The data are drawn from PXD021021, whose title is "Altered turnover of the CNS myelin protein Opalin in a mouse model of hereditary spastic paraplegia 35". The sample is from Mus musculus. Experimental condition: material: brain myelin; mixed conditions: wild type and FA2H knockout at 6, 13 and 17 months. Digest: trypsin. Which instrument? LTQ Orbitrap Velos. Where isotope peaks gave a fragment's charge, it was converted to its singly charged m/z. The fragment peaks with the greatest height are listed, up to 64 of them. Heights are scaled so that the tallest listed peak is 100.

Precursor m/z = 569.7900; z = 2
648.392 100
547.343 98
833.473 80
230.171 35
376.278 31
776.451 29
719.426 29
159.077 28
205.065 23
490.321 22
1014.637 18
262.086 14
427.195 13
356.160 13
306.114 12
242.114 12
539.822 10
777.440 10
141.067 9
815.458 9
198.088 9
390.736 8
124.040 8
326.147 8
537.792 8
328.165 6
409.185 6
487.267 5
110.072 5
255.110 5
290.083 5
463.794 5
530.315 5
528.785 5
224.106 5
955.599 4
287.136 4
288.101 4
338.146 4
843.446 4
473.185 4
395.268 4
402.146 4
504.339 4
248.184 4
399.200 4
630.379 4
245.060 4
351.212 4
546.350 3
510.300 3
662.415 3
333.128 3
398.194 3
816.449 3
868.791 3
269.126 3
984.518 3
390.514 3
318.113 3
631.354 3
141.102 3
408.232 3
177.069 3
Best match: TGM(ox)GGATGNK(tmt)
Confidence: confident, 99%
PTMs: oxidation on M3 and a TMT 6/10/11-plex tag on K10; Calculated monoisotopic mass: 1137.5651 Da; Precursor mass error: +0.3 ppm; Backbone bonds with an ion: 8 of 9; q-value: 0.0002; Taxon: Mus musculus
Peak assignments: y4 (648.392) | y3 (547.343) | y7 (833.473) | intact tag (230.171) | y1 (376.278) | y6 (776.451) | y5 (719.426) | b2 (159.077) | int. GM(ox) (205.065) | y2 (490.321) | int. GM(ox)G (262.086) | b6-CH4SO (427.195) | b5-CH4SO (356.160) | b3 (306.114) | b3-CH4SO (242.114) | b2-H2O (141.067) | y7-H2O (815.458) | p-CH4SO^2 (537.792) | y3-NH3 (530.315) | int. GGAT (287.136) | b3-H2O (288.101) | b6-H2O (473.185) | b5-H2O (402.146) | y4-H2O (630.379) | y5-H2O^2 (351.212) | y7-NH3 (816.449) | y7-H2O^2 (408.232) | int. GM(ox)-CO (177.069)